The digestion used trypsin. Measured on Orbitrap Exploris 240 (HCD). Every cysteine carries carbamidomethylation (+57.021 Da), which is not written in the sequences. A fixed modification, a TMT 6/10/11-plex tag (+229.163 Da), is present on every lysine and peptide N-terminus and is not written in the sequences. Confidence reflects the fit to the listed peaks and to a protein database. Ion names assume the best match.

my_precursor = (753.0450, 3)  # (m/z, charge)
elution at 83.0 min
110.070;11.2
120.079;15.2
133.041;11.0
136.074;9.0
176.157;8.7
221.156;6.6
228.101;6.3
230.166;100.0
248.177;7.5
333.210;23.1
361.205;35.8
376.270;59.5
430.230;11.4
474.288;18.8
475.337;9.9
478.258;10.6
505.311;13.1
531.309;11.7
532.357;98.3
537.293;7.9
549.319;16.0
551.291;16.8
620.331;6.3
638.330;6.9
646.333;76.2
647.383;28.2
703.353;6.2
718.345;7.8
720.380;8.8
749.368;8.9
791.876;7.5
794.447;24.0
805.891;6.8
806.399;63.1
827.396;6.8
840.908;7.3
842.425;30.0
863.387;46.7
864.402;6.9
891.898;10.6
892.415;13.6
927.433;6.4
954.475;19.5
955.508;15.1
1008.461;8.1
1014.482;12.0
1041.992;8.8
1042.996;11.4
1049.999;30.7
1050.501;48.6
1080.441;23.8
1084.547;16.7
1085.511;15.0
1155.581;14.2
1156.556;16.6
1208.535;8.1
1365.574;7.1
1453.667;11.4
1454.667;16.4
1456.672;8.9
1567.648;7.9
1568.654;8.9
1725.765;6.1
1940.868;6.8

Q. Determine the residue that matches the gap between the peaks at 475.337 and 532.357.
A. Observed difference: 57.020. Matching residue: glycine (G). Residue mass: 57.021.

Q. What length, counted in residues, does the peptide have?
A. Number of residues: 16.

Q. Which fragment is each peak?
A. {"y1+": 376.270, "y2+": 475.337, "y3+": 532.357, "y4+": 647.383, "y5+": 794.447, "y6+": 954.475, "y7+": 1085.511, "y8+": 1156.556, "y12++": 806.399, "y14++": 892.415, "b1+": 361.205, "b2+": 474.288, "b3+": 531.309, "b4+": 646.333, "b5+": 703.353, "b6++": 430.230, "b8++": 551.291, "b13+": 1725.765, "b13++": 863.387, "b14++": 891.898, "b6-NH3+": 842.425, "b7-NH3+": 955.508, "b7-NH3++": 478.258, "b8-NH3+": 1084.547, "b9-NH3+": 1155.581, "a1+": 333.210, "imm(F)": 120.079, "imm(C(cam))": 133.041, "cleaved tag": 230.166}

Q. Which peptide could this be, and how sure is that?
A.
1. MLGN(+0.98)GRLEAMCFDGVK (confidence 99%)

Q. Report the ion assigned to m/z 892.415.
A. m/z 892.415 is y14++: the last 14 residues (GNGRLEAMCFDGVK), charge 2+.

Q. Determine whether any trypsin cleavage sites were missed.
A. Cleavage did not occur after R6; the total is 1.